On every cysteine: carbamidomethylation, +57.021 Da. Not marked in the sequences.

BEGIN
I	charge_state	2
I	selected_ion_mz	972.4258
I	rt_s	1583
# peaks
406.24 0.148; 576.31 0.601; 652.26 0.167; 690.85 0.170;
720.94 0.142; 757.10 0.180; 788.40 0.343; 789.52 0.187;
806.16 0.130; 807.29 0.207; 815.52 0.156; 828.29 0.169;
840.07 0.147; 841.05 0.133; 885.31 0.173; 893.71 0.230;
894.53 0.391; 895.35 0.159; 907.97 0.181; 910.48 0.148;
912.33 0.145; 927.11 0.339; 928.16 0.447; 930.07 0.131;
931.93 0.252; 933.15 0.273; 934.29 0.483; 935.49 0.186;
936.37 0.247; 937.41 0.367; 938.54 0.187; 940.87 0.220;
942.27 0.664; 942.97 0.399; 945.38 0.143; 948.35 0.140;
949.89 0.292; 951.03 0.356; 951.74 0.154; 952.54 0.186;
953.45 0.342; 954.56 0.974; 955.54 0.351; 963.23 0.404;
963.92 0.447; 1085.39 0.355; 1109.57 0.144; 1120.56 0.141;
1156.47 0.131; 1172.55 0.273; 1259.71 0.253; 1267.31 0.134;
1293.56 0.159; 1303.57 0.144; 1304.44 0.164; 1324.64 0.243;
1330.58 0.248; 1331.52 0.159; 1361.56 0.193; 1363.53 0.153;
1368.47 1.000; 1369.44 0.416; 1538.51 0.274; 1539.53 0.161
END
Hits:
  CVCAEGYRQEDGICVK - 90%
Modified residues: only the fixed ones; Elemental formula: C78H126N24O28S3; Calculated monoisotopic mass: 1942.8336 Da; Intensity explained: 21%; Bond coverage: 5 of 15; Neutral mass: 1942.837 Da
Peaks accounted for: 406.24: y3 | 576.31: y5 | 840.07: b7 | 948.35: y8 | 963.23: precursor-H2O^2 | 1324.64: y11 | 1368.47: b11 | 1369.44: b11 M+1 | 1538.51: b13 | 1539.53: b13 M+1

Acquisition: The sample under study is from Mus musculus. Sample details: material: pulmonary artery smooth muscle cells; genotype: BMPR2 mutant, PERK conditional knockout; treatment: hypoxia. Protease: trypsin. Data were collected on Orbitrap Fusion ETD. Expect fragment mass errors of up to 0.5 m/z.